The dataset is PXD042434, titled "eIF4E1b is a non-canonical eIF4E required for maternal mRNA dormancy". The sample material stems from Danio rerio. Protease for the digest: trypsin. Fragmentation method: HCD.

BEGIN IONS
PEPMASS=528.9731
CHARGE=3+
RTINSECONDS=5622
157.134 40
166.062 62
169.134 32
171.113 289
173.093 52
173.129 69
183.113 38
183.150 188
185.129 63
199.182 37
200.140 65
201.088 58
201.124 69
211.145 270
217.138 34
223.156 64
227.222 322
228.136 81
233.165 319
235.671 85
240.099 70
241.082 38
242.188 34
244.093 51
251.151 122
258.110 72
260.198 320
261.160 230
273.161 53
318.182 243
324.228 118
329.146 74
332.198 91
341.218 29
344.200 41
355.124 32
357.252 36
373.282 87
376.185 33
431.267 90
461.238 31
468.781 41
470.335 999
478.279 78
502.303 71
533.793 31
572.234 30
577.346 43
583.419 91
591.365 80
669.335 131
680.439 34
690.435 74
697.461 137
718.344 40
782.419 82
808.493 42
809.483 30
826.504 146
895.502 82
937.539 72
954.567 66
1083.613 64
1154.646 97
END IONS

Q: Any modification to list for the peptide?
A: None to report.

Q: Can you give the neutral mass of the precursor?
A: The neutral mass is 1583.897 Da, from (m/z − 1.00728) × 3.

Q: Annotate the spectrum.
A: 470.34 [y4], 260.20 [y2], 233.17 [internal-FL-CO], 171.11 [b2], 211.15 [internal-IP], 318.18 [b3], 261.16 [internal-FL], 183.15 [internal-IP-CO], 826.50 [y7], 697.46 [y6], 324.23 [internal-IPI], 1154.65 [y10], 583.42 [y5], 332.20 [internal-FLA], 431.27 [b4], 373.28 [y3], 235.67 [y4++], 228.14 [internal-NI], 329.15 [internal-AEQ], 258.11 [internal-EQ], 937.54 [y8-NH3], 502.30 [b5], 240.10 [internal-EQ-H2O], 954.57 [y8], 200.14 [internal-NI-CO], 1083.61 [y9], 185.13 [internal-LA], 201.09 [internal-AE], 173.09 [internal-AE-CO], 244.09 [internal-EN], 808.49 [y7-H2O], 468.78 [y8-H2O++], 157.13 [internal-LA-CO], 680.44 [y6-NH3], 242.19 [y2-H2O], 461.24 [internal-FLAE], 533.79 [y9-NH3++], 809.48 [y7-NH3]

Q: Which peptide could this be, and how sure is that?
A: AVFLAEQENIPILK (0.99)

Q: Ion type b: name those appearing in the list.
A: b2, b3, b4 and b5.

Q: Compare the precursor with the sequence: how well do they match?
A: Calc. m/z 528.9714, error +3.3 ppm.

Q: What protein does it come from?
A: Sodium/potassium-transporting ATPase subunit alpha (atp1a1a.1, Q9DGL6), residues 434 to 447.